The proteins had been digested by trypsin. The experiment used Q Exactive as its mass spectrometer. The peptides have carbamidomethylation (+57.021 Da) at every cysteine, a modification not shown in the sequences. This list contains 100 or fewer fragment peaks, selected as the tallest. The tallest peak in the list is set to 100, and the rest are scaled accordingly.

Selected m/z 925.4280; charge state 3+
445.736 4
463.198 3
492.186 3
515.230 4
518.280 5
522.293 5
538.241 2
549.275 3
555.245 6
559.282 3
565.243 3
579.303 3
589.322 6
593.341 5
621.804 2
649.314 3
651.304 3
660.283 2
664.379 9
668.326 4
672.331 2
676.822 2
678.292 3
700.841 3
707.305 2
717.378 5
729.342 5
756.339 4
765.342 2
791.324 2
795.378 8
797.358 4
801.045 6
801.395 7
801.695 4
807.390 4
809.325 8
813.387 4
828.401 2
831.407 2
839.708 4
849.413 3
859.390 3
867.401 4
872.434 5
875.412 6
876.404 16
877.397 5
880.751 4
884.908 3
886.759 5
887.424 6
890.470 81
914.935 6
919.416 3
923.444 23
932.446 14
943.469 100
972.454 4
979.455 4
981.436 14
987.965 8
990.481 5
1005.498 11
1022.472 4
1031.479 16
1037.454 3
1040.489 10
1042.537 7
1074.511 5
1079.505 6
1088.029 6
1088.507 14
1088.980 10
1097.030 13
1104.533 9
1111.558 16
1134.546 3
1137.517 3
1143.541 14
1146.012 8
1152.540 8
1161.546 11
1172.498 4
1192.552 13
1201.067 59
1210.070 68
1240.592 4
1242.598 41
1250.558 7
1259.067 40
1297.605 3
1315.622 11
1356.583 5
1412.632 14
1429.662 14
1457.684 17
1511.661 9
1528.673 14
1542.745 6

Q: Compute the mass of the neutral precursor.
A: The calculation (m/z − 1.00728) × 3 returns 2773.262 Da.

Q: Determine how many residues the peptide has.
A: 25 residues.

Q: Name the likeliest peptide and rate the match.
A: EKPELSEPSHLNGPSS(+79.97)DPEAAFLSR
ID confidence: 90%
Not ruled out: EKPELSEPSHLNGPS(+79.97)SDPEAAFLSR, probability 5%
The site of the modification is ambiguous.

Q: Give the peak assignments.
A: 522.293 is y(4) | 593.341 is y(5) | 664.379 is y(6) | 890.470 is y(8) | 445.736 is y(8) 2+ | 1005.498 is y(9) | 1172.498 is y(10) | 1356.583 is y(12) | 707.305 is y(13) 2+ | 981.436 is y(18) 2+ | 1146.012 is y(21) 2+ | 1259.067 is y(23) 2+ | 839.708 is y(23) 3+ | 813.387 is b(7) | 1134.546 is b(10) | 1074.511 is y(10)-H3PO4 | 1161.546 is y(11)-H3PO4 | 1315.622 is y(13)-H3PO4 | 1429.662 is y(14)-H3PO4 | 1542.745 is y(15)-H3PO4 | 932.446 is y(18)-H3PO4 2+ | 1037.454 is y(19)-NH3 2+ | 1040.489 is y(20)-H3PO4 2+ | 1097.030 is y(21)-H3PO4 2+ | 1137.517 is y(21)-NH3 2+ | 1210.070 is y(23)-H3PO4 2+ | 1250.558 is y(23)-NH3 2+ | 579.303 is b(5)-H2O | 795.378 is b(7)-H2O | 979.455 is b(9)-H2O | 672.331 is b(12)-H2O 2+ | 700.841 is b(13)-H2O 2+ | 919.416 is precursor-H2O 3+ | 549.275 is PSHLN internal